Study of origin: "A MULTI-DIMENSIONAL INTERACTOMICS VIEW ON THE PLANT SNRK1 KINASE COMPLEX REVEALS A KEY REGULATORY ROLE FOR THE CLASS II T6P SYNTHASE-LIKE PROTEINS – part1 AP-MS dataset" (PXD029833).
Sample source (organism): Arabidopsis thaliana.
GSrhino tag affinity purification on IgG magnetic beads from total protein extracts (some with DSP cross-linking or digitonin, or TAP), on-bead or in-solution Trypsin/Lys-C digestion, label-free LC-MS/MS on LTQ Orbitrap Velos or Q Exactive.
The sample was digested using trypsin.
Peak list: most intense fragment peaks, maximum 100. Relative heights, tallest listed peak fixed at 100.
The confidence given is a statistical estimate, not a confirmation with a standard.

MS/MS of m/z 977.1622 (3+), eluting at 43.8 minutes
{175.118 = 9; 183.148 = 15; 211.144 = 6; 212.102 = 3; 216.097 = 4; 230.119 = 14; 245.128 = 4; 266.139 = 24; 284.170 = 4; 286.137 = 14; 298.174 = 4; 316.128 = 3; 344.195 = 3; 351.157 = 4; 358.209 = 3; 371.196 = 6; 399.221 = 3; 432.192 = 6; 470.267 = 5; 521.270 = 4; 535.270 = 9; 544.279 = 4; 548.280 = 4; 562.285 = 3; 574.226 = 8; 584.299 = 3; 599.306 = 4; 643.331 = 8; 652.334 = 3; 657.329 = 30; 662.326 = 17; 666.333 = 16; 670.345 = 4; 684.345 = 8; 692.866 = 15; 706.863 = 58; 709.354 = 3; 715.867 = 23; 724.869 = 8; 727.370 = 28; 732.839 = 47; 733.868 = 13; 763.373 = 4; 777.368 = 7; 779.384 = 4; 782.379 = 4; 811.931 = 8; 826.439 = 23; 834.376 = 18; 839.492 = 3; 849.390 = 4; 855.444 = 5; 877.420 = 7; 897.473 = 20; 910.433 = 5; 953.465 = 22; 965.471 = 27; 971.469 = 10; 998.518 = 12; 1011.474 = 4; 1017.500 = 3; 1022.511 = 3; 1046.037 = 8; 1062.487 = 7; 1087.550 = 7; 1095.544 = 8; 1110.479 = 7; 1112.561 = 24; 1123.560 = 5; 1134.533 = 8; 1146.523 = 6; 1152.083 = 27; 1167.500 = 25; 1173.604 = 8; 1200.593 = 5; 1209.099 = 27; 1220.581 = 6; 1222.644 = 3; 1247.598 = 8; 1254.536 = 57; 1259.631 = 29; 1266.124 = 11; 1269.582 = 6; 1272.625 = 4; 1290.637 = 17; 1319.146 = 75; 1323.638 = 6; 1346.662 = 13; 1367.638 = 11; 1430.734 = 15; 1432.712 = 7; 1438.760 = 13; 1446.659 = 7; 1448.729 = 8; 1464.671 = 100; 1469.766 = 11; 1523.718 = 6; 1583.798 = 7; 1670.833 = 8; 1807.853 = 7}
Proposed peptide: GDLLNASYYHIVNPLFNTAVGAEVSHK
Probability: 0.99
Mods: none
Chemical formula: C133H201N35O40
Calculated mass: 2928.4770 Da
Error: -4.2 ppm
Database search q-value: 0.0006
Peaks accounted for: y2+ (284.170) | b3+ (286.137) | internal PLF (358.209) | y3+ (371.196) | b4+ (399.221) | y4+ (470.267) | y11-NH3++ (548.280) | b6+ (584.299) | y5+ (599.306) | y6-H2O+ (652.334) | y6+ (670.345) | y7-H2O+ (709.354) | y7+ (727.370) | b14++ (779.384) | y8+ (826.439) | y9+ (897.473) | prec-NH3+++ (971.469) | y10+ (998.518) | y11-NH3+ (1095.544) | y11+ (1112.561) | y21++ (1173.604) | y22-NH3++ (1200.593) | y22++ (1209.099) | b11+ (1247.598) | y12+ (1259.631) | y23++ (1266.124) | b25++ (1323.638) | b12+ (1346.662) | y14+ (1469.766) | y15+ (1583.798) | b15+ (1670.833)